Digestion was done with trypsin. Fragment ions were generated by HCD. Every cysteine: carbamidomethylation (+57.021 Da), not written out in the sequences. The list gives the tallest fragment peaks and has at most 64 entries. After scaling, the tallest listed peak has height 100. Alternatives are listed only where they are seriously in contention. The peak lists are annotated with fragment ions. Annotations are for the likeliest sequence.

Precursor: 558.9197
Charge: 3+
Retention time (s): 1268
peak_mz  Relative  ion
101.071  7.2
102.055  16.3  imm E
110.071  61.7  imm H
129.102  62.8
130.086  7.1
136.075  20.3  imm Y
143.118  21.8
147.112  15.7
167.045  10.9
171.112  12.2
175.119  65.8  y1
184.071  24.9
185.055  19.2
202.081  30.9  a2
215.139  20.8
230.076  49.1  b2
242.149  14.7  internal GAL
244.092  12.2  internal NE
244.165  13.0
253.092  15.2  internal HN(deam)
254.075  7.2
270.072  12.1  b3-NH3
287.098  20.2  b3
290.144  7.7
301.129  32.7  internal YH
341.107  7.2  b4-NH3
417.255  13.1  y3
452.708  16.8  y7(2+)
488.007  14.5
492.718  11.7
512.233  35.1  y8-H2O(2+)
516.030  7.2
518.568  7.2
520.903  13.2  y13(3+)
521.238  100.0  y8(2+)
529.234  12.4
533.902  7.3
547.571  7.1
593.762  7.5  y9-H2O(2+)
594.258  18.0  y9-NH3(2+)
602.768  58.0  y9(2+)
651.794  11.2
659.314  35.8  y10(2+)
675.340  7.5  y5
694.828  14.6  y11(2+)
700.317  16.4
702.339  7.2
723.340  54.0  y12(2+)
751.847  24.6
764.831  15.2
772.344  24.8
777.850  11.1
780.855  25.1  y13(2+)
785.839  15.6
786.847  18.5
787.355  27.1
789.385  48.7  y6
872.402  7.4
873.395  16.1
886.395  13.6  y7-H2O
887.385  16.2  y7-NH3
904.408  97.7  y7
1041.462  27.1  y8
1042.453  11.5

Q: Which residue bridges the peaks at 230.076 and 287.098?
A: Delta = 57.022; match: glycine (G) (residue mass 57.021).

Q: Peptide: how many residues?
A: 14 residues long.

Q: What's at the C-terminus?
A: Residue: arginine (R).

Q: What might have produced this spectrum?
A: {"NDGALYHN(deam)NEEKNR": "probable"}